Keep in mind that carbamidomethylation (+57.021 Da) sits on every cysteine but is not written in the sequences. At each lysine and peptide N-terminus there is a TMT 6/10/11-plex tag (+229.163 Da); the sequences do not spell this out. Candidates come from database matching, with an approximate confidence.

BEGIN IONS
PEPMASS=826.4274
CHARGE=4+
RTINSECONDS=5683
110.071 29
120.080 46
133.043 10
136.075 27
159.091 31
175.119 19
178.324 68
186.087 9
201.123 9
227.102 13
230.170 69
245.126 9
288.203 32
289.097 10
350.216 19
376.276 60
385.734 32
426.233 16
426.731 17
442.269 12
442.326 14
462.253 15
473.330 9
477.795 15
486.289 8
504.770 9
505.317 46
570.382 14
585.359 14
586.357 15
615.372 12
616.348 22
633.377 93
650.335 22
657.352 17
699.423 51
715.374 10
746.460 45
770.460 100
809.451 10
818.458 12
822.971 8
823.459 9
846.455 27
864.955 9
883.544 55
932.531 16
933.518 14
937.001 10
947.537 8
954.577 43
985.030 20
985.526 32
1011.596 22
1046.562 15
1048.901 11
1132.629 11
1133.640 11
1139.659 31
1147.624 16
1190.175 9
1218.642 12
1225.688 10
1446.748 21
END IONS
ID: VLQEALAGQLDSNCQPMATNWIQEK
Conf.: almost certain
Modifications: only the fixed ones
Molecular formula: C137[13C]8H234N36[15N]2O45S2
Precursor mass error: -1.1 ppm
Matched intensity: 54%
Taxon: Homo sapiens
Residues whose order the peaks leave open: V1-L2, L10-Q15, P16-A18
What each peak is:
immonium C(cam): 133.043
immonium W: 159.091
int. GQ: 186.087
tag ion: 230.170
int. CQ: 289.097
y1: 376.276
b2: 442.326
y2: 505.317
b3: 570.382
y3-H2O: 615.372
y3-NH3: 616.348
y3: 633.377
b4: 699.423
y10-NH3 2+: 715.374
y4: 746.460
b5: 770.460
b6: 883.544
y5: 932.531
b7: 954.577
b8: 1011.596
y6: 1046.562
b9: 1139.659
y7: 1147.624
y10: 1446.748

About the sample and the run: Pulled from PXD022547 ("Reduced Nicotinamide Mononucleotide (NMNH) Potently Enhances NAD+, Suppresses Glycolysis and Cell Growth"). Organism(s): Homo sapiens. The sample: material: cultured cells. Enzyme: trypsin. The measurements used Orbitrap Fusion Lumos as the mass spectrometer and HCD for fragmentation.